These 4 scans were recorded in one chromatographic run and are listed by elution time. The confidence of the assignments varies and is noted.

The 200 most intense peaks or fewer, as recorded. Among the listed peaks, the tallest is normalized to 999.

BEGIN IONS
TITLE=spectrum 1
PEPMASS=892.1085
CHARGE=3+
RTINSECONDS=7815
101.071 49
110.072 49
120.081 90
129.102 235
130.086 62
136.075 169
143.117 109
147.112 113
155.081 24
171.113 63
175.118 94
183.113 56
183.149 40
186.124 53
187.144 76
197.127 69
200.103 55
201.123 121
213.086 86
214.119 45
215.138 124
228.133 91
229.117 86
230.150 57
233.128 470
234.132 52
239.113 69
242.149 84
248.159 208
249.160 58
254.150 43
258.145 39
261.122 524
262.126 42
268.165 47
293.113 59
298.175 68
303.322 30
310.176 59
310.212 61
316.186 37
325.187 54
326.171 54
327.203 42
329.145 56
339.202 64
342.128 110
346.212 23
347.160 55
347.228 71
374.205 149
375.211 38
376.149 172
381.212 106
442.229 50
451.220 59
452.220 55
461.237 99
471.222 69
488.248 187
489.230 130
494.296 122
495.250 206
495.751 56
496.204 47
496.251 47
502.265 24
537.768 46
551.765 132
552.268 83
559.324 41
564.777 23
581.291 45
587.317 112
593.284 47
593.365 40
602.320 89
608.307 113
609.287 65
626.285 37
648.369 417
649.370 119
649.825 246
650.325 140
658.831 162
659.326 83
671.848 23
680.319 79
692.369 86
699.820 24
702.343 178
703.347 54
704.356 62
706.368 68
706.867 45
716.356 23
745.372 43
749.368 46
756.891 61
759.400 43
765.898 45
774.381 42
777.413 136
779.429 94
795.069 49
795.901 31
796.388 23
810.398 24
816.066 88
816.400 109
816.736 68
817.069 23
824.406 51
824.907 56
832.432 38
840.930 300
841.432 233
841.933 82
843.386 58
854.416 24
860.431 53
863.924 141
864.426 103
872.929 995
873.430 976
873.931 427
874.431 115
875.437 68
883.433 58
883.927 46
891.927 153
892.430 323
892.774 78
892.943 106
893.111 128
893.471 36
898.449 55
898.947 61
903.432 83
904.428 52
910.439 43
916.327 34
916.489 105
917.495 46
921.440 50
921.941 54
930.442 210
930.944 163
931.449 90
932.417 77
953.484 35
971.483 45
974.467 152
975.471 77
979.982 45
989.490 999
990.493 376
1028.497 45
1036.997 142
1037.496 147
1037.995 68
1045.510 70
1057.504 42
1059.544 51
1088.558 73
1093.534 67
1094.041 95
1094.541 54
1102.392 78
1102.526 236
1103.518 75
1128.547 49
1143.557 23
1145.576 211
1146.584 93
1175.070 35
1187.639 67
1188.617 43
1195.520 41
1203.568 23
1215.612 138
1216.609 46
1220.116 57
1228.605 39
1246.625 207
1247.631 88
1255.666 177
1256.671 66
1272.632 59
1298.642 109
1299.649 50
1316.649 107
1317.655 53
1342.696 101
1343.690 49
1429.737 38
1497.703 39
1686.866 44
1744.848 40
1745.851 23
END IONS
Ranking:
  LDPYINVDPGTM(ox)SPLEHGEVFVTK (prob. 85%)
  IDPYINVDPGTM(ox)SPLEHGEVFVTK (prob. 15%)
Mass alone cannot separate the I and L versions.
Labelled peaks (top candidate):
  110.072 H immonium
  120.081 F immonium
  129.102 y1-H2O
  130.086 y1-NH3
  136.075 Y immonium
  147.112 y1
  201.123 a2
  229.117 b2
  230.150 y2-H2O
  248.159 y2
  249.160 y2 13C
  298.175 a3
  326.171 b3
  327.203 int. INV
  329.145 int. NVD
  346.212 int. VFV
  347.228 y3
  374.205 int. PYI
  375.211 int. PYI 13C
  376.149 int. DPY
  381.212 y7-H2O++
  442.229 int. INVD
  461.237 a4
  471.222 b4-H2O
  488.248 int. PYIN
  489.230 b4
  494.296 y4
  587.317 int. PYINV
  593.365 y5
  602.320 b5
  671.848 y12++
  702.343 int. PYINVD
  703.347 int. PYINVD 13C
  716.356 b6
  745.372 y13++
  779.429 y7
  816.066 y22+++
  816.400 y22+++ 13C
  816.736 y22+++ 13C2
  817.069 y22+++ 13C3
  824.406 y15++
  824.907 y15++ 13C
  840.930 y16-CH4SO++
  841.432 y16-CH4SO++ 13C
  841.933 y16-CH4SO++ 13C2
  854.416 y23+++
  863.924 y16-H2O++
  864.426 y16-H2O++ 13C
  872.929 y16++
  873.430 y16++ 13C
  873.931 y16++ 13C2
  874.431 y16++ 13C3
  916.489 y8
  917.495 y8 13C
  921.440 y17-H2O++
  921.941 y17-H2O++ 13C
  979.982 y18++
  1028.497 y9-NH3
  1036.997 y19++
  1037.496 y19++ 13C
  1037.995 y19++ 13C2
  1093.534 y20++
  1094.041 y20++ 13C
  1094.541 y20++ 13C2
  1175.070 y21++
  1255.666 y11
  1256.671 y11 13C
  1342.696 y12
  1343.690 y12 13C
  1744.848 y16
  1745.851 y16 13C

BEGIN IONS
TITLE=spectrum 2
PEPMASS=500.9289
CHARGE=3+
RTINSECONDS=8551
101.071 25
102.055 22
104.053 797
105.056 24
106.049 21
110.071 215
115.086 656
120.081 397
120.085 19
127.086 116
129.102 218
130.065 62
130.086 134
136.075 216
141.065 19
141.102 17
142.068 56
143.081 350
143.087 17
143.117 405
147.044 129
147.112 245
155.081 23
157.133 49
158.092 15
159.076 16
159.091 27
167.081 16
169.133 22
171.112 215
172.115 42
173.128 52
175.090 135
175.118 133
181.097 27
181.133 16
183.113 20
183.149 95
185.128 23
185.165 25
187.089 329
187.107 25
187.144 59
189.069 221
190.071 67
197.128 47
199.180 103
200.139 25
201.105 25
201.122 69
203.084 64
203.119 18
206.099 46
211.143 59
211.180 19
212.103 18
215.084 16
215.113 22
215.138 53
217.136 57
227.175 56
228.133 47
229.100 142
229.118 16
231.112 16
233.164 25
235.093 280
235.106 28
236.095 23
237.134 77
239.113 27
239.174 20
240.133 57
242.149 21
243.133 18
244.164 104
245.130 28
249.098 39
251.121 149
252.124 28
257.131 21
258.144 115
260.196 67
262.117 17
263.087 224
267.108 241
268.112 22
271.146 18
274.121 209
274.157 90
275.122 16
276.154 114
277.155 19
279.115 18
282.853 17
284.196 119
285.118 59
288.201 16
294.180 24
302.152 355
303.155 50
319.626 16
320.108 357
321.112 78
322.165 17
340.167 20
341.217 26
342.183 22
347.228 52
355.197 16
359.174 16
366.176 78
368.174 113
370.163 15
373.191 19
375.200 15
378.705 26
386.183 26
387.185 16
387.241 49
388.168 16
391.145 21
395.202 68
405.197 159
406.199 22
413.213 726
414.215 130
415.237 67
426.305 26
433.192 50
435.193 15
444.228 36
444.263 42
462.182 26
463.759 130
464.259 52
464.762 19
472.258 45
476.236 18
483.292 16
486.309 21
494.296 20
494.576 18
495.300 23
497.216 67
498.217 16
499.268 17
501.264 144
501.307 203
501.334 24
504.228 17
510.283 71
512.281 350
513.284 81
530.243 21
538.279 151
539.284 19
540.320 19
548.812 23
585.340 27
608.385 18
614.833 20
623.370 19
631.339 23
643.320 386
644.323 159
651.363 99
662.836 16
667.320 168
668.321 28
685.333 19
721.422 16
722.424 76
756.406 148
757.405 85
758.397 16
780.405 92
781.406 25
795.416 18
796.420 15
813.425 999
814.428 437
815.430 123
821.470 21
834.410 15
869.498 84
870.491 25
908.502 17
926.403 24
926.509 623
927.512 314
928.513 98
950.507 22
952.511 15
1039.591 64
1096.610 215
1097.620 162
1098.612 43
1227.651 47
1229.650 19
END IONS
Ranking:
  AAMMGLLGLMIHDK (prob. 99%)
Labelled peaks:
  104.053 M immonium
  105.056 M immonium 13C
  110.071 H immonium
  115.086 a2
  129.102 y1-H2O
  130.086 y1-NH3
  143.081 b2
  147.112 y1
  274.121 b3
  275.122 b3 13C
  284.196 int. GLL
  302.152 int. MGL
  303.155 int. MGL 13C
  320.108 int. MMG
  321.112 int. MMG 13C
  322.165 y5++
  341.217 int. GLLG
  366.176 int. IHD
  378.705 y6++
  391.145 int. AMMG
  415.237 int. MGLL
  433.192 int. MMGL
  462.182 b5
  463.759 y8++
  464.259 y8++ 13C
  464.762 y8++ 13C2
  497.216 int. MIHD
  498.217 int. MIHD 13C
  512.281 y4
  513.284 y4 13C
  548.812 y10++
  643.320 y5
  644.323 y5 13C
  756.406 y6
  757.405 y6 13C
  795.416 y7-H2O
  796.420 y7-H2O 13C
  813.425 y7
  814.428 y7 13C
  815.430 y7 13C2
  908.502 y8-H2O
  926.509 y8
  927.512 y8 13C
  928.513 y8 13C2
  1039.591 y9
  1096.610 y10
  1097.620 y10 13C
  1227.651 y11

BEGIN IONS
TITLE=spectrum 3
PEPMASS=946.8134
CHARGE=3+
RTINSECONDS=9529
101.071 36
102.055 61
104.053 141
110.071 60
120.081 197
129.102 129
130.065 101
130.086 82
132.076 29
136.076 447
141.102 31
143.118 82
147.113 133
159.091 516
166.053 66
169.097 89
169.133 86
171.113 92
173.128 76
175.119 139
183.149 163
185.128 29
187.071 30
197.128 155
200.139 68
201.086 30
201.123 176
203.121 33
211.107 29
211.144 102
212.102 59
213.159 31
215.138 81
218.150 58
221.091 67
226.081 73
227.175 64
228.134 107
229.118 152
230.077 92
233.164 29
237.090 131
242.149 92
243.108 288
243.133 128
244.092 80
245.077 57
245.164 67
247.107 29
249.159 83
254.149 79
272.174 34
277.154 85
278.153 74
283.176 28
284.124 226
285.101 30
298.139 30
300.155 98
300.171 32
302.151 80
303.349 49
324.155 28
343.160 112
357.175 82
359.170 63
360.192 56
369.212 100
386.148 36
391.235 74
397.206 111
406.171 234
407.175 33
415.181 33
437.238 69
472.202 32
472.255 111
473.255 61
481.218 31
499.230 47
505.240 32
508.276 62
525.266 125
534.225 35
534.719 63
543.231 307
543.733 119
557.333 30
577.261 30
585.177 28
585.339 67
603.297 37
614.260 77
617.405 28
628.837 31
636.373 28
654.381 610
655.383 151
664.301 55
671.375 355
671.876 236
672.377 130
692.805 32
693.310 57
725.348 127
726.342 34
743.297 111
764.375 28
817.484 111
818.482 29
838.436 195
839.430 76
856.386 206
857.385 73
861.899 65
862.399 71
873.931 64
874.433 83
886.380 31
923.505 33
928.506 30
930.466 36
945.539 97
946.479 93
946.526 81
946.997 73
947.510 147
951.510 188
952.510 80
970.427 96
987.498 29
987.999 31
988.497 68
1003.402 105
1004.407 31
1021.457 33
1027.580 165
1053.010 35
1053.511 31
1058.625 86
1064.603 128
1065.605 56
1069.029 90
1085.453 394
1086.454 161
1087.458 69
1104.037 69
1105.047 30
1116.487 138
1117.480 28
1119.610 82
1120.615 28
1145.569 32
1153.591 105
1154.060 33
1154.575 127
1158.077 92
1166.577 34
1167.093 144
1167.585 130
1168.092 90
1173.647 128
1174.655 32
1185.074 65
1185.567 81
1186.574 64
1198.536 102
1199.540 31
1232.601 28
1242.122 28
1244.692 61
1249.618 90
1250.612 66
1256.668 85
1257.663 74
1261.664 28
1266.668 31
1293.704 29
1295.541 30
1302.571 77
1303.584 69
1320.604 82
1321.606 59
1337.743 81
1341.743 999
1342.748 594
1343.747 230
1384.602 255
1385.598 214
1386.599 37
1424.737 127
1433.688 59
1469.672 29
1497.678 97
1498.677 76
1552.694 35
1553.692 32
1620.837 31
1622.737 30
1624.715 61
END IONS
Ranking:
  M(ox)HTLEDLNDLEGIPADIQAELLLMK (prob. 50%)
  M(ox)HTLEDLNDLEGIPADLQAELLLMK (prob. 50%)
Mass alone cannot separate the I and L versions.
Labelled peaks (top candidate):
  101.071 Q immonium
  102.055 E immonium
  104.053 M immonium
  110.071 H immonium
  129.102 y1-H2O
  130.086 y1-NH3
  147.113 y1
  278.153 y2
  284.124 int. PAD
  285.101 b2
  300.155 int. LEG
  343.160 int. DLN
  357.175 int. DIQ
  386.148 b3
  391.235 y3
  397.206 int. EGIP
  415.181 int. DLEG
  472.202 int. EDLN
  481.218 b4-H2O
  499.230 b4
  525.266 int. PADIQ
  534.225 b9-H2O++
  534.719 b9-NH3++
  543.231 b9++
  543.733 b9++ 13C
  617.405 y5
  671.375 y12++
  671.876 y12++ 13C
  672.377 y12++ 13C2
  692.805 b12++
  743.297 b6
  817.484 y7
  818.482 y7 13C
  856.386 b7
  857.385 b7 13C
  970.427 b8
  1021.457 b9-CH4SO
  1058.625 y9
  1085.453 b9
  1086.454 b9 13C
  1087.458 b9 13C2
  1173.647 y10
  1174.655 y10 13C
  1198.536 b10
  1199.540 b10 13C
  1244.692 y11
  1320.604 b12-CH4SO
  1321.606 b12-CH4SO 13C
  1341.743 y12
  1342.748 y12 13C
  1343.747 y12 13C2
  1384.602 b12
  1385.598 b12 13C
  1386.599 b12 13C2
  1433.688 b13-CH4SO
  1497.678 b13
  1498.677 b13 13C

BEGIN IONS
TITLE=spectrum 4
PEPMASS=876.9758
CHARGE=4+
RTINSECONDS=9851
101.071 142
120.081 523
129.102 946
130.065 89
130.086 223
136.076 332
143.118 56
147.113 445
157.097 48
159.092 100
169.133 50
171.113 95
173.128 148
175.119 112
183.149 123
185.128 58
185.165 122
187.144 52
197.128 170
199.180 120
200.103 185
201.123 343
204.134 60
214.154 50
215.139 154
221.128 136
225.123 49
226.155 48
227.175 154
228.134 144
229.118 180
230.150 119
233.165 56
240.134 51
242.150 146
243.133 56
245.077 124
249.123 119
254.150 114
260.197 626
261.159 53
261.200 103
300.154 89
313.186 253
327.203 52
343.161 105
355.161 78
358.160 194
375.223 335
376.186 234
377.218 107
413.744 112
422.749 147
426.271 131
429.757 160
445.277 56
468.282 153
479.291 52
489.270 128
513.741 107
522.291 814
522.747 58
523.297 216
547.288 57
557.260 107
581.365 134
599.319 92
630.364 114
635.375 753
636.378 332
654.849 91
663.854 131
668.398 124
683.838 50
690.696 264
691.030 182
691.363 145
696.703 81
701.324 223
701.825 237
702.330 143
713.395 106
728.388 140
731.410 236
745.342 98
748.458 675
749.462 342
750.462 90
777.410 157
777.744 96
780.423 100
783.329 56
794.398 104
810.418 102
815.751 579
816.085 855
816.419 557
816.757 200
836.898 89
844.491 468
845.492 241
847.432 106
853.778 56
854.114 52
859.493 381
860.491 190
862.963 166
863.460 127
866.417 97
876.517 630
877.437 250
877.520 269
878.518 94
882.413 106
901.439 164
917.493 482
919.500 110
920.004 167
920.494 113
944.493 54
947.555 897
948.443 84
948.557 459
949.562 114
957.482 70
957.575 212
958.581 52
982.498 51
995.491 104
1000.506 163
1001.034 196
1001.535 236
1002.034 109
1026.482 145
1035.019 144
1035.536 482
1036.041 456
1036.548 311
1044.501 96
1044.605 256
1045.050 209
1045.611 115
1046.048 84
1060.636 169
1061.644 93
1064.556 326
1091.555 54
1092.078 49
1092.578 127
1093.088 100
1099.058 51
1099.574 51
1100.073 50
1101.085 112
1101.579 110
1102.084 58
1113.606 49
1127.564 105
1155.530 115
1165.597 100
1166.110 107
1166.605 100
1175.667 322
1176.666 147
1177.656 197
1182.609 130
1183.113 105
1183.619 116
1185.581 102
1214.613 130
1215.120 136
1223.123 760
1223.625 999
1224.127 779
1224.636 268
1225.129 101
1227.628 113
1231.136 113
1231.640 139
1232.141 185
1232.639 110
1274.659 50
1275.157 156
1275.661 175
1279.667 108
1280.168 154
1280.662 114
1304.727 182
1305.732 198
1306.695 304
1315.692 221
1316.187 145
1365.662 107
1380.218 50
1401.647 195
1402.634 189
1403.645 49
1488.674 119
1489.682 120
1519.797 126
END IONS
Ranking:
  FTKPGVTLISPPPHHDIYSIEDLAQLIFDLK (prob. 99%)
Labelled peaks:
  101.071 Q immonium
  120.081 F immonium
  129.102 y1-H2O
  130.086 y1-NH3
  136.076 Y immonium
  147.113 y1
  157.097 int. GV
  173.128 int. VT-CO
  185.128 int. LA
  187.144 int. TL-CO
  197.128 int. TL-H2O
  199.180 int. LI-CO
  200.103 int. AQ
  201.123 int. VT
  214.154 int. QL-CO
  215.139 int. TL
  221.128 a2
  225.123 int. IE-H2O
  226.155 int. KP
  227.175 int. LI
  229.118 int. DI
  230.150 int. TK
  233.165 int. IF-CO
  242.150 int. QL
  243.133 int. IE
  245.077 int. ED
  249.123 b2
  254.150 int. PGV
  260.197 y2
  261.159 int. IF
  261.200 y2 13C
  300.154 int. DLA
  313.186 int. LAQ
  327.203 int. TKP
  358.160 int. IED
  375.223 y3
  376.186 int. IFD
  377.218 b3
  413.744 b8-H2O++
  422.749 b8++
  426.271 int. LAQL
  429.757 y7-H2O++
  468.282 int. PGVTL
  479.291 b9++
  489.270 int. LIFD
  522.291 y4
  523.297 y4 13C
  581.365 int. PGVTLI
  630.364 b6
  635.375 y5
  636.378 y5 13C
  696.703 b19+++
  713.395 b7-H2O
  731.410 b7
  748.458 y6
  749.462 y6 13C
  750.462 y6 13C2
  777.410 b21+++
  777.744 b21+++ 13C
  815.751 b22+++
  816.085 b22+++ 13C
  816.419 b22+++ 13C2
  816.757 b22+++ 13C3
  844.491 b8
  845.492 b8 13C
  859.493 y7-NH3
  860.491 y7-NH3 13C
  862.963 b16++
  863.460 b16++ 13C
  919.500 b17++
  920.004 b17++ 13C
  947.555 y8
  948.557 y8 13C
  949.562 y8 13C2
  957.575 b9
  958.581 b9 13C
  1001.034 b18++
  1001.535 b18++ 13C
  1002.034 b18++ 13C2
  1035.536 b19-H2O++
  1036.041 b19-H2O++ 13C
  1036.548 b19-H2O++ 13C2
  1044.605 b10
  1045.611 b10 13C
  1060.636 y9
  1061.644 y9 13C
  1092.078 b20-H2O++
  1092.578 b20-NH3++
  1093.088 b20-NH3++ 13C
  1101.085 b20++
  1101.579 b20++ 13C
  1102.084 b20++ 13C2
  1175.667 y10
  1176.666 y10 13C
  1182.609 y20++
  1183.113 y20++ 13C
  1183.619 y20++ 13C2
  1214.613 b22-NH3++
  1215.120 b22-NH3++ 13C
  1223.123 b22++
  1223.625 b22++ 13C
  1224.127 b22++ 13C2
  1224.636 b22++ 13C3
  1231.136 y21++
  1231.640 y21++ 13C
  1232.141 y21++ 13C2
  1232.639 y21++ 13C3
  1274.659 y22++
  1279.667 b23++
  1280.168 b23++ 13C
  1280.662 b23++ 13C2

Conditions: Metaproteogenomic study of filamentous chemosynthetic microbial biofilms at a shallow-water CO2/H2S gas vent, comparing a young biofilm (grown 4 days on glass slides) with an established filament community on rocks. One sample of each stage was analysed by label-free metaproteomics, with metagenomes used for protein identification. Experimental condition: organism: microbial mat metagenome (Epsilon- and Gammaproteobacteria); material: filamentous microbial biofilm; setting: shallow-water marine gas vent, about 3 m depth; extract: total protein, Laemmli buffer and urea, in-gel trypsin digest; method: label-free nanoLC-MS/MS, C18, Q Exactive HF, data-dependent acquisition. The protease here was trypsin.